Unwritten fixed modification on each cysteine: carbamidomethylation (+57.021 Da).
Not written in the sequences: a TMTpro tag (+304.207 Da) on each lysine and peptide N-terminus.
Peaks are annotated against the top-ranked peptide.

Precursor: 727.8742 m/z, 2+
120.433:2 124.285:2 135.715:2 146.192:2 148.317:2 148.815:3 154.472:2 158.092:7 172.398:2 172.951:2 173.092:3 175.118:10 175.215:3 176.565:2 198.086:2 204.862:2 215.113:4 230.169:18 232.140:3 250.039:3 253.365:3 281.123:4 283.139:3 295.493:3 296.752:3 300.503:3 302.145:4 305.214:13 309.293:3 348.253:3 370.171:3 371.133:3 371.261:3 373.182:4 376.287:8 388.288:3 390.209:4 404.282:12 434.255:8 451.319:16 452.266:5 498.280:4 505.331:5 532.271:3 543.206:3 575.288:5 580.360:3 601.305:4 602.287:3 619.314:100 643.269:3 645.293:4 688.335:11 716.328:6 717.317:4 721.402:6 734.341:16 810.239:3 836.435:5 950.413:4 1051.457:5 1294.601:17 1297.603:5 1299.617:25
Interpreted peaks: 158.092 = y1-NH3, 173.092 = int AT, 175.118 = y1, 215.113 = y2-NH3, 232.140 = y2, 302.145 = y3-NH3, 305.214 = tag ion, 373.182 = y4-NH3, 376.287 = a1, 390.209 = y4, 404.282 = b1, 505.331 = b2, 601.305 = y7-H2O, 602.287 = y7-NH3, 619.314 = y7, 716.328 = y8-H2O, 717.317 = y8-NH3, 721.402 = b4, 734.341 = y8, 836.435 = b5, 950.413 = y10, 1051.457 = y11
First choice: VTSEN[Deamidated]GATASGR, 99%
Calculated mass: 1453.7333 Da | Precursor error: +0.3 ppm | Explained intensity: 53% | Backbone bonds with an ion: 7 of 11 | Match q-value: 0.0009 | Protein match: E3 ubiquitin-protein ligase Praja-2 (Pja2, Q80U04) | Species: Mus musculus | Measured neutral mass: 1453.734 Da | Order not fixed by the main ion series: S3-E4, G6-T8, A9-S10

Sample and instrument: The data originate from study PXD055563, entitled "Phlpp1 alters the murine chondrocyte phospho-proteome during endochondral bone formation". The sample material stems from Mus musculus. The sample was digested using trypsin. Instrument for these spectra: Orbitrap Fusion Lumos.